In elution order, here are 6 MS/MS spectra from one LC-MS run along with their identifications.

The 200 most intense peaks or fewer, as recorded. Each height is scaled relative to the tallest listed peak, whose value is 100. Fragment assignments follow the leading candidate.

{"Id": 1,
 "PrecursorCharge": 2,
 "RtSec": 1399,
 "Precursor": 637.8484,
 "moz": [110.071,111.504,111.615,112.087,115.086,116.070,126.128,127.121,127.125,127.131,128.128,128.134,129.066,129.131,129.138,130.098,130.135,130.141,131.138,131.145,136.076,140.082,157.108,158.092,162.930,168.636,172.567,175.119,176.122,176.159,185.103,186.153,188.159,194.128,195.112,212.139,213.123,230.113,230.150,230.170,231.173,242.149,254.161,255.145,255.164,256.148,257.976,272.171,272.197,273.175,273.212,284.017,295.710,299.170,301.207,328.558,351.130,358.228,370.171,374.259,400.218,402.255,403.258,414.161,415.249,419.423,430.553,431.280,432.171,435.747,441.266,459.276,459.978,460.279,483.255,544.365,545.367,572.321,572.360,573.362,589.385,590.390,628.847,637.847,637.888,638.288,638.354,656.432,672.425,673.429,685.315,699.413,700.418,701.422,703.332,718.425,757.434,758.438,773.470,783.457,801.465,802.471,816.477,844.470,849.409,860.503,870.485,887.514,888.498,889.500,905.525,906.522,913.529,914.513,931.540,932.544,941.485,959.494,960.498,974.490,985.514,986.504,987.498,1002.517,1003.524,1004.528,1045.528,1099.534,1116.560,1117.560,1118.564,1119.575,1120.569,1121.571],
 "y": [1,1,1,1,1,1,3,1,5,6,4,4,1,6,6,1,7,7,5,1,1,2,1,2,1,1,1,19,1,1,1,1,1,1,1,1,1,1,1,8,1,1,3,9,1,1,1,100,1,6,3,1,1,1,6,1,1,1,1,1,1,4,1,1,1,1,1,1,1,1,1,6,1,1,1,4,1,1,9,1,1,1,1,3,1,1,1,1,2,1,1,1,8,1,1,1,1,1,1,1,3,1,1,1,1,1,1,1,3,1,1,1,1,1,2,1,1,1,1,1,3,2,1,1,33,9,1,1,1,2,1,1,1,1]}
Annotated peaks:
y1 +R: 175.119
y2 +P: 272.171
y6: 703.332
y9 +TGL: 974.490
b1 +[+229.1629]-A: 301.207
b2 +T: 402.255
b3 +G: 459.276
b4 +L: 572.360
b5 +Q: 700.418
b6 +T: 801.465
b7 +S: 888.498
b8 +D: 1003.524
y1-H2O: 157.108
y1-NH3: 158.092
y2-H2O: 254.161
y2-NH3: 255.145
y3-NH3: 370.171
b3-H2O: 441.266
b6-H2O: 783.457
b7-H2O: 870.485
b8-H2O: 985.514
b8-NH3: 986.504
a1: 273.212
a2: 374.259
a3: 431.280
a4: 544.365
a5: 672.425
a6: 773.470
a7: 860.503
precursor-H2O 2+: 628.847
precursor 2+: 637.847
internal QT: 230.113
internal LQ: 242.149
internal GLQ: 299.170
internal TGLQ: 400.218
internal QTSD: 432.171
immonium R-NH3: 112.087
cleaved tag: 230.170
tag reporter: 126.128
tag reporter: 127.121
tag reporter: 127.125
tag reporter: 127.131
tag reporter: 128.128
tag reporter: 128.134
tag reporter: 129.131
tag reporter: 129.138
tag reporter: 130.135
tag reporter: 130.141
tag reporter: 131.138
tag reporter: 131.145
y1 iso1: 176.122
cleaved tag iso1: 231.173
y2-H2O iso1: 255.164
y2-NH3 iso1: 256.148
y2 iso1: 273.175
b2 iso1: 403.258
b3 iso1: 460.279
a4 iso1: 545.367
b4 iso1: 573.362
precursor 2+ iso1: 638.354
a5 iso1: 673.429
b5 iso1: 701.422
b6 iso1: 802.471
b7 iso1: 889.500
b8-NH3 iso1: 987.498
b8 iso1: 1004.528
First choice: [+229.1629]-ATGLQTSDPR
Reliability: 99%

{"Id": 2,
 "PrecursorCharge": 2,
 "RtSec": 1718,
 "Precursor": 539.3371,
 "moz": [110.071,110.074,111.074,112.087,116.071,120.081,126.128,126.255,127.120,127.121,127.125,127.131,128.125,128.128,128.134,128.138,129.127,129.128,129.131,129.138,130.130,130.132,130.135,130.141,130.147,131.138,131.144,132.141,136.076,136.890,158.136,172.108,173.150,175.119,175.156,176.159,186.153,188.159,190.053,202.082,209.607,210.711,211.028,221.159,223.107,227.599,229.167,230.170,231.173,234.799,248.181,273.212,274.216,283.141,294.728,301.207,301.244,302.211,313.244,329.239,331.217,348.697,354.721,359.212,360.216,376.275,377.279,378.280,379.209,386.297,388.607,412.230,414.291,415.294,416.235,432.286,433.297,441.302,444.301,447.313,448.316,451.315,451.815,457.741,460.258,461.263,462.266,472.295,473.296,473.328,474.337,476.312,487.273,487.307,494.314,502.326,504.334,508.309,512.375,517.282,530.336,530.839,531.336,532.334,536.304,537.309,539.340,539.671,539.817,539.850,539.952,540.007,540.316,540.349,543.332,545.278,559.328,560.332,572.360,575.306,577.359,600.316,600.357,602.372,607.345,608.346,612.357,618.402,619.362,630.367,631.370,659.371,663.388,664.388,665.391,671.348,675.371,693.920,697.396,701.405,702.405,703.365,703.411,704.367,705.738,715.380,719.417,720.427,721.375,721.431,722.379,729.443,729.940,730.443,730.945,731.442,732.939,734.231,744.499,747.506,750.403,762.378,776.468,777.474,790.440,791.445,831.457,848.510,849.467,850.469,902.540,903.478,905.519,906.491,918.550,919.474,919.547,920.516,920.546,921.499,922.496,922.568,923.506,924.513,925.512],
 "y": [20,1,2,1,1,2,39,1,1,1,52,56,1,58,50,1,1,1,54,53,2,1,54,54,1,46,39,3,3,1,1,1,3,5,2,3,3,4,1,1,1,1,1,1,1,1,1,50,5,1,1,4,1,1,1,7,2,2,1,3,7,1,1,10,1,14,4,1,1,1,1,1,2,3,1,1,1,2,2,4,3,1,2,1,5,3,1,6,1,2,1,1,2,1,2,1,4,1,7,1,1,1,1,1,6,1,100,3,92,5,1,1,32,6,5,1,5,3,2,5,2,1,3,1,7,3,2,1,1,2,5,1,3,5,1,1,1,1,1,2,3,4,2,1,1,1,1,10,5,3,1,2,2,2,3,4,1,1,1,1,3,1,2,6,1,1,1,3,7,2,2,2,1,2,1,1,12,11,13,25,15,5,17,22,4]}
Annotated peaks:
y1 +K[+229.1629]: 376.275
y2 +A: 447.313
y3 +G: 504.334
b1 +[+229.1629]-A: 301.207
b3 +SV: 487.307
a1: 273.212
precursor-H2O 2+: 530.336
precursor 2+: 539.340
cleaved tag: 230.170
tag reporter: 126.128
tag reporter: 127.120
tag reporter: 127.121
tag reporter: 127.125
tag reporter: 127.131
tag reporter: 128.125
tag reporter: 128.128
tag reporter: 128.134
tag reporter: 128.138
tag reporter: 129.127
tag reporter: 129.128
tag reporter: 129.131
tag reporter: 129.138
tag reporter: 130.130
tag reporter: 130.132
tag reporter: 130.135
tag reporter: 130.141
tag reporter: 130.147
tag reporter: 131.138
tag reporter: 131.144
tag reporter iso1: 132.141
cleaved tag iso1: 231.173
a1 iso1: 274.216
b1 iso1: 302.211
y1 iso1: 377.279
y1 iso2: 378.280
precursor-H2O 2+ iso1: 530.839
precursor-H2O 2+ iso2: 531.336
First choice: [+229.1629]-ASVSGAK[+229.1629]
Reliability: 90%

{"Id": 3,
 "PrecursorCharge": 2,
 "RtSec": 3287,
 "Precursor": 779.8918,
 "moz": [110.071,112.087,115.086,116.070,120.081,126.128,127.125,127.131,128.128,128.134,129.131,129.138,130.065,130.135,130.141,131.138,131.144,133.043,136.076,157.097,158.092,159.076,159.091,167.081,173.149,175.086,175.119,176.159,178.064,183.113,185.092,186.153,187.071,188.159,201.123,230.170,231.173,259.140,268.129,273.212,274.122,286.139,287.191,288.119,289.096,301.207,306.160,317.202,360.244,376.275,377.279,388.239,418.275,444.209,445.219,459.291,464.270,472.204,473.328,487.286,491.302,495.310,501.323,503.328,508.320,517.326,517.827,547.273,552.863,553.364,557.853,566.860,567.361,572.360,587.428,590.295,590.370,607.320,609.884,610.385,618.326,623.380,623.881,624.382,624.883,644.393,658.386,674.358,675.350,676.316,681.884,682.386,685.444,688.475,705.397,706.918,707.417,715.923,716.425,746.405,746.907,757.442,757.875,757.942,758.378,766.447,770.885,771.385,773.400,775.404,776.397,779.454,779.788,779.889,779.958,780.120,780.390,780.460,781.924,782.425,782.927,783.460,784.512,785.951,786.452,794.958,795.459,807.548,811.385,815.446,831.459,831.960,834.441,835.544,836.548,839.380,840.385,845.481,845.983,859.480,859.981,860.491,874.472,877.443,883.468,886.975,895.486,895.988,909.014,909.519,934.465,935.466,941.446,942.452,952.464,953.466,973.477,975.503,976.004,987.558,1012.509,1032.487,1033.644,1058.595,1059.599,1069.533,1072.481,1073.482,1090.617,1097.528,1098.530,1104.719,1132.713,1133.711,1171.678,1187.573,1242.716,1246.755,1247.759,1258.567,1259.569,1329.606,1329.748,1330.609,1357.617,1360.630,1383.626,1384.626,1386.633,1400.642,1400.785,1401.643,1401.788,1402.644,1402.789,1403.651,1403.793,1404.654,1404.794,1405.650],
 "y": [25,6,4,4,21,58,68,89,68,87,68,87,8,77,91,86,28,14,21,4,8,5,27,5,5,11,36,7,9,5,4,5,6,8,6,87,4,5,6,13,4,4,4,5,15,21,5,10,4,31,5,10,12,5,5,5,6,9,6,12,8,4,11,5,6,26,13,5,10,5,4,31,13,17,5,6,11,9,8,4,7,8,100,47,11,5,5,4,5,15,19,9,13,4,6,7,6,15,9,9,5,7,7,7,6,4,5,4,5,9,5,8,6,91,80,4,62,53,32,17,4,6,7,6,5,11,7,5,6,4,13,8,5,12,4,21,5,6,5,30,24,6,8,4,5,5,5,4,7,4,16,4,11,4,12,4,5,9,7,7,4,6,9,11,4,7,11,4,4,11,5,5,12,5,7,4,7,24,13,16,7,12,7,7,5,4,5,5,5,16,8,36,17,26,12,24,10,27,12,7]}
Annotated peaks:
y1 +R: 175.119
y5: 607.320
y7 +YI: 883.468
y8 +E: 1012.509
b1 +[+229.1629]-G: 287.191
b3 +ME: 547.273
b4 +E: 676.316
b5 +Y: 839.380
b6 +I: 952.464
y1-NH3: 158.092
y5-NH3: 590.295
a5: 811.385
precursor-H2O 2+: 770.885
precursor 2+: 779.889
immonium R-NH3: 112.087
immonium F: 120.081
immonium Y: 136.076
cleaved tag: 230.170
tag reporter: 126.128
tag reporter: 127.125
tag reporter: 127.131
tag reporter: 128.128
tag reporter: 128.134
tag reporter: 129.131
tag reporter: 129.138
tag reporter: 130.135
tag reporter: 130.141
tag reporter: 131.138
tag reporter: 131.144
cleaved tag iso1: 231.173
precursor-H2O 2+ iso1: 771.385
precursor 2+ iso1: 780.390
b5 iso1: 840.385
b6 iso1: 953.466
First choice: [+229.1629]-GMEEYIPSTFR
Reliability: 90%

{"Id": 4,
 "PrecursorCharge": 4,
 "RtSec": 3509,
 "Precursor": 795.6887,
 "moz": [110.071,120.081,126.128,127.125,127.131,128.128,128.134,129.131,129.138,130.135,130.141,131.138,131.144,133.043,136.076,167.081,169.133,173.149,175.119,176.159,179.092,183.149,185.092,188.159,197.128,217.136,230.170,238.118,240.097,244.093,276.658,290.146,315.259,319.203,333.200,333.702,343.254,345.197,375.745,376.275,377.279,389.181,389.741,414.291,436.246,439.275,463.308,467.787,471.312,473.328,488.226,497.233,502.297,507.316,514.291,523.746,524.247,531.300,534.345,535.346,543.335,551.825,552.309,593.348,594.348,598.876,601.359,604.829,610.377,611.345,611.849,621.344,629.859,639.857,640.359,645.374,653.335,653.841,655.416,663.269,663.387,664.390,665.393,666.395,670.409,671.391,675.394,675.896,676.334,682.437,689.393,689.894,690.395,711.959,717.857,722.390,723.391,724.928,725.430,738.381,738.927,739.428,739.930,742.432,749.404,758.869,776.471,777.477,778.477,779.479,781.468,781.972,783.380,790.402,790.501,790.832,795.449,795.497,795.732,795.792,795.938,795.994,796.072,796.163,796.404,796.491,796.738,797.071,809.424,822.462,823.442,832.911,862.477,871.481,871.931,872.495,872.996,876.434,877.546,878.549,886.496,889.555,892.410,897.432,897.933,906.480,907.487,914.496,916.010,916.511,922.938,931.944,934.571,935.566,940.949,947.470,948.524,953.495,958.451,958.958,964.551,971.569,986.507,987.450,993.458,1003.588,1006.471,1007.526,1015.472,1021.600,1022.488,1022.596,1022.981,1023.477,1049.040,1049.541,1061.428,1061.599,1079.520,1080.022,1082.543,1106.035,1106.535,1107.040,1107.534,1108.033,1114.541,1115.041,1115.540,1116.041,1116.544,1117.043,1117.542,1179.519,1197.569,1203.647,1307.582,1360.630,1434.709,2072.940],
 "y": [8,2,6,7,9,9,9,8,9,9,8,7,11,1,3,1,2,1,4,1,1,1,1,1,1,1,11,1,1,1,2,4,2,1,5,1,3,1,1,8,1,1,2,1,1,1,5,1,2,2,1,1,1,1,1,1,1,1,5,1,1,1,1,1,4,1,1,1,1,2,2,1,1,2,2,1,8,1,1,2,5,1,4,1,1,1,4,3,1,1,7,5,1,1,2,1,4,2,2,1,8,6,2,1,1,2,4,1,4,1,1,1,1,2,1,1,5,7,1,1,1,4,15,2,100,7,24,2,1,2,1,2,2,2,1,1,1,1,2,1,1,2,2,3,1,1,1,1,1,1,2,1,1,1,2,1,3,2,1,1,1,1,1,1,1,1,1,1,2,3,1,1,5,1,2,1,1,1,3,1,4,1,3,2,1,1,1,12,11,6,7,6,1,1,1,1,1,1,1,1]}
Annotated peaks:
y1 +K[+229.1629]: 376.275
y2 +S: 463.308
y3 +A: 534.345
y4 +E: 663.387
y5 +L: 776.471
y6 +L: 889.555
b3 +[+229.1629]-HAN: 552.309
b3 2+: 276.658
b4 +L: 665.393
b4 2+: 333.200
b5 +L: 778.477
b5 2+: 389.741
b6 +V: 877.546
b6 2+: 439.275
b7 +G: 934.571
b7 2+: 467.787
b8 +S: 1021.600
y4-H2O: 645.374
b8-H2O: 1003.588
b8-H2O 2+: 502.297
b11-H2O 2+: 629.859
immonium H: 110.071
cleaved tag: 230.170
tag reporter: 126.128
tag reporter: 127.125
tag reporter: 127.131
tag reporter: 128.128
tag reporter: 128.134
tag reporter: 129.131
tag reporter: 129.138
tag reporter: 130.135
tag reporter: 130.141
tag reporter: 131.138
tag reporter: 131.144
b4 2+ iso1: 333.702
y1 iso1: 377.279
y3 iso1: 535.346
y4 iso1: 664.390
b4 iso1: 666.395
y5 iso1: 777.477
b5 iso1: 779.479
b6 iso1: 878.549
b7 iso1: 935.566
b8 iso1: 1022.596
First choice: [+229.1629]-HANLLVGSPSALADQTTEQQLLEASK[+229.1629]
Reliability: 90%
Looks chimeric with: [+229.1629]-LAEQAERYDEMVESMK[+229.1629] (3+), giving b2 414.291, y2 507.316, b3 543.335, y3 594.348, b4 671.391, y4 723.391, b5 742.432, y5 822.462, y6 953.495, y7 1082.543, y8 1197.569, y9 1360.630, b10 1434.709

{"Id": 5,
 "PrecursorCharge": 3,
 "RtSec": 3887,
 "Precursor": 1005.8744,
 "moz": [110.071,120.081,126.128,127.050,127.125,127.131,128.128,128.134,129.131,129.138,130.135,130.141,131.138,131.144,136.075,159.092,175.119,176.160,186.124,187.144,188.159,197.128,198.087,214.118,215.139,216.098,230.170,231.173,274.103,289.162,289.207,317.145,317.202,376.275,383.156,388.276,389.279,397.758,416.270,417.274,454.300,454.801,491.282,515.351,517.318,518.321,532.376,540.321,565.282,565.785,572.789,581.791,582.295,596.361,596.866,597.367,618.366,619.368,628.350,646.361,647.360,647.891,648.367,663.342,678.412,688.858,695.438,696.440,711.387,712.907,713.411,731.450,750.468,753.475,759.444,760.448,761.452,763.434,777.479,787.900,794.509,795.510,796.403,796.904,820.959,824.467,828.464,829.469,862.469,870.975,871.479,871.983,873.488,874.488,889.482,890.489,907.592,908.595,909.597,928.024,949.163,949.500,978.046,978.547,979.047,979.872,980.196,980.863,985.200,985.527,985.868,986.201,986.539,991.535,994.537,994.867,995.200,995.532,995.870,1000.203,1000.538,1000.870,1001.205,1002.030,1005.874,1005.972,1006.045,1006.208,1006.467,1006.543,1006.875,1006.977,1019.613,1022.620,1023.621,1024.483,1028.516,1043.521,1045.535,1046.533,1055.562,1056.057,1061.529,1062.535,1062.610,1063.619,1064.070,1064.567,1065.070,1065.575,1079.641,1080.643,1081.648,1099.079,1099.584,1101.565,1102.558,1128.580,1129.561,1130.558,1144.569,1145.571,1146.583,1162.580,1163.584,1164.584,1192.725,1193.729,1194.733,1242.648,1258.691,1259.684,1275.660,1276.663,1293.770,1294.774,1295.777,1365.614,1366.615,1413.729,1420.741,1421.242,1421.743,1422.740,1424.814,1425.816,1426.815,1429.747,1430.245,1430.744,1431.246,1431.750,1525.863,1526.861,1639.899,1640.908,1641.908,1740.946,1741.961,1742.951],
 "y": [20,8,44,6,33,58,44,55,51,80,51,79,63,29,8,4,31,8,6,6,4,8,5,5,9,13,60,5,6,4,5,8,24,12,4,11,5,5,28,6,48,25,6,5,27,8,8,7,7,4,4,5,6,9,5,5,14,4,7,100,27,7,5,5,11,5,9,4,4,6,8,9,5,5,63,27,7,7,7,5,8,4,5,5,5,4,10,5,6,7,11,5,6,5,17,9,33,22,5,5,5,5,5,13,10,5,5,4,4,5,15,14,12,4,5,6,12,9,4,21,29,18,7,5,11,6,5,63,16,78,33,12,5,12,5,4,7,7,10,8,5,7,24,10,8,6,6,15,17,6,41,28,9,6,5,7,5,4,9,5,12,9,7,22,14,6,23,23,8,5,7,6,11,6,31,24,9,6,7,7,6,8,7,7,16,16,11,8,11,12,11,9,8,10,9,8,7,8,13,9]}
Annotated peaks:
y1 +R: 175.119
y2 +K[+229.1629]: 532.376
y3 +Y: 695.438
y4 +V: 794.509
y4 2+: 397.758
y5 +I: 907.592
y5 2+: 454.300
y6 +D: 1022.620
y7 +G: 1079.641
y7 2+: 540.321
y8 +L: 1192.725
y9 +T: 1293.770
b1 +[+229.1629]-S: 317.202
b2 +V: 416.270
b3 +T: 517.318
b4 +E: 646.361
b5 +L: 759.444
b6 +N: 873.488
b8 +GD: 1045.535
y2-NH3: 515.351
y3-NH3: 678.412
y4-NH3: 777.479
y7-NH3: 1062.610
b4-H2O: 628.350
b8-NH3: 1028.516
b9-H2O: 1128.580
b9-NH3: 1129.561
b10-NH3: 1242.648
a1: 289.207
a2: 388.276
a4: 618.366
a5: 731.450
precursor-NH3 3+: 1000.203
precursor 3+: 1005.874
internal TI-CO: 187.144
internal TI-H2O: 197.128
internal TN-H2O: 198.087
internal TI: 215.139
internal TN: 216.098
internal GDT: 274.103
internal TNT: 317.145
immonium Y: 136.075
cleaved tag: 230.170
tag reporter: 126.128
tag reporter: 127.125
tag reporter: 127.131
tag reporter: 128.128
tag reporter: 128.134
tag reporter: 129.131
tag reporter: 129.138
tag reporter: 130.135
tag reporter: 130.141
tag reporter: 131.138
tag reporter: 131.144
cleaved tag iso1: 231.173
a2 iso1: 389.279
b2 iso1: 417.274
y5 2+ iso1: 454.801
b3 iso1: 518.321
a4 iso1: 619.368
b4 iso1: 647.360
b4 iso2: 648.367
y3 iso1: 696.440
b5 iso1: 760.448
b5 iso2: 761.452
y4 iso1: 795.510
b6 iso1: 874.488
y5 iso1: 908.595
y5 iso2: 909.597
precursor-NH3 3+ iso1: 1000.538
precursor-NH3 3+ iso2: 1000.870
precursor-NH3 3+ iso3: 1001.205
y6 iso1: 1023.621
b8 iso1: 1046.533
y7-NH3 iso1: 1063.619
y7 iso1: 1080.643
y7 iso2: 1081.648
b9-NH3 iso1: 1130.558
y8 iso1: 1193.729
y8 iso2: 1194.733
y9 iso1: 1294.774
y9 iso2: 1295.777
First choice: [+229.1629]-SVTELNGDTITNTM[+15.9949]TLGDIVYK[+229.1629]R
Reliability: 99%

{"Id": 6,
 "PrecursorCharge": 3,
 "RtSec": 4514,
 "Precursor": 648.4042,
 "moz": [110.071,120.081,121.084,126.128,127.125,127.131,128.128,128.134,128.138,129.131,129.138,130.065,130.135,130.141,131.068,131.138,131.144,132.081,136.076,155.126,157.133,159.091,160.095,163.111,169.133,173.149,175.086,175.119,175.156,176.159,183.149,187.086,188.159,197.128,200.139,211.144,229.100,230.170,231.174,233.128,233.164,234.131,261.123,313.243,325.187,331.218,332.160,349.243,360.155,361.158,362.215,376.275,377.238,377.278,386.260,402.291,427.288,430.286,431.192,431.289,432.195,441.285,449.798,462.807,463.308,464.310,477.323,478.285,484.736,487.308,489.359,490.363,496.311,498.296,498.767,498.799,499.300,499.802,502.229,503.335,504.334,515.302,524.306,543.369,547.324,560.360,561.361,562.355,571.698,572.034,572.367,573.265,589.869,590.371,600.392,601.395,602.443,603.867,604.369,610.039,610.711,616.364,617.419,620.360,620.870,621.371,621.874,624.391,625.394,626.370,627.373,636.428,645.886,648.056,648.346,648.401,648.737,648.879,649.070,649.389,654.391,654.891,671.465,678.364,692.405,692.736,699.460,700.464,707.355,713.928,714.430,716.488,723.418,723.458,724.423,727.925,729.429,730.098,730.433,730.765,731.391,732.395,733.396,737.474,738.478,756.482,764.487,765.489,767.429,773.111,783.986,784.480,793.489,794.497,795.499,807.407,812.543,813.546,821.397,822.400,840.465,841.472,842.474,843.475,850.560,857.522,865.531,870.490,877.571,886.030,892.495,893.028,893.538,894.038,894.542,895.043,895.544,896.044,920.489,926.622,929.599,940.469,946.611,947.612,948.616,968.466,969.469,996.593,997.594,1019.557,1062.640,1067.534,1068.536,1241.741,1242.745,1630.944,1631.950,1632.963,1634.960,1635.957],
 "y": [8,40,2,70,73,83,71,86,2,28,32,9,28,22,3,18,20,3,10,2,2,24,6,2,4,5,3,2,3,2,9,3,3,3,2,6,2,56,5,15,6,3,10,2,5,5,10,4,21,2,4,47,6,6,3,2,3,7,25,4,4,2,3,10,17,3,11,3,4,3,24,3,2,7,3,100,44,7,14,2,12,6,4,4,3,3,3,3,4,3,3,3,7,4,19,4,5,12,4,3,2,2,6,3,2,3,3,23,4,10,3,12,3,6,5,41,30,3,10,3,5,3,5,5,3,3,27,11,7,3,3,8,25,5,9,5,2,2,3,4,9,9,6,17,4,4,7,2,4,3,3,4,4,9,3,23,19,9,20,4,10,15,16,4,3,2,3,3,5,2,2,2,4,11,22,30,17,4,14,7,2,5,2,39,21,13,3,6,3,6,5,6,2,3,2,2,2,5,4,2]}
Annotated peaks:
y1 +K[+229.1629]: 376.275
y2 +L: 489.359
y3 +F: 636.428
y4 +T: 737.474
y5 +L: 850.560
y6 +P: 947.612
y7 +D: 1062.640
y9 2+ +FK[+229.1629]: 783.986
b1 +[+229.1629]-F: 377.238
b2 +F: 524.306
b3 2+ +K[+229.1629]: 441.285
b4 +D: 996.593
b4 2+: 498.799
b5 2+ +P: 547.324
b6 2+ +L: 603.867
b7 2+ +T: 654.391
b8 2+ +F: 727.925
y6-H2O: 929.599
a1: 349.243
a2: 496.311
precursor 3+: 648.401
internal FK[+229.1629]D: 620.360
immonium F: 120.081
cleaved tag: 230.170
tag reporter: 126.128
tag reporter: 127.125
tag reporter: 127.131
tag reporter: 128.128
tag reporter: 128.134
tag reporter: 128.138
tag reporter: 129.131
tag reporter: 129.138
tag reporter: 130.135
tag reporter: 130.141
tag reporter: 131.138
tag reporter: 131.144
immonium F iso1: 121.084
cleaved tag iso1: 231.174
y1 iso1: 377.278
y2 iso1: 490.363
b4 2+ iso1: 499.300
b4 2+ iso2: 499.802
b6 2+ iso1: 604.369
precursor 3+ iso1: 648.737
precursor 3+ iso2: 649.070
b7 2+ iso1: 654.891
y4 iso1: 738.478
y6 iso1: 948.616
b4 iso1: 997.594
First choice: [+229.1629]-FFK[+229.1629]DPLTFLK[+229.1629]
Reliability: 99%
Looks chimeric with: [+229.1629]-TFNDNFVLFLQK[+229.1629] (3+), giving b2 478.285, y2 504.334, y3 617.419, b4 707.355, y4 764.487, b5 821.397, y5 877.571, b6 968.466, b7 1067.534

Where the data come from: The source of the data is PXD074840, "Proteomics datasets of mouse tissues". The biological source of the sample is Mus musculus. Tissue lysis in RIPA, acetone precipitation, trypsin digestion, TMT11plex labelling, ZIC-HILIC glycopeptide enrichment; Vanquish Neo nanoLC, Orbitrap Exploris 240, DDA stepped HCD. Conditions of this sample: strain: C57BL/6N; sex: male and female mixed in TMT set. The digest was prepared with trypsin. The fragmentation method was HCD, and the measurements were made on Orbitrap Exploris 240.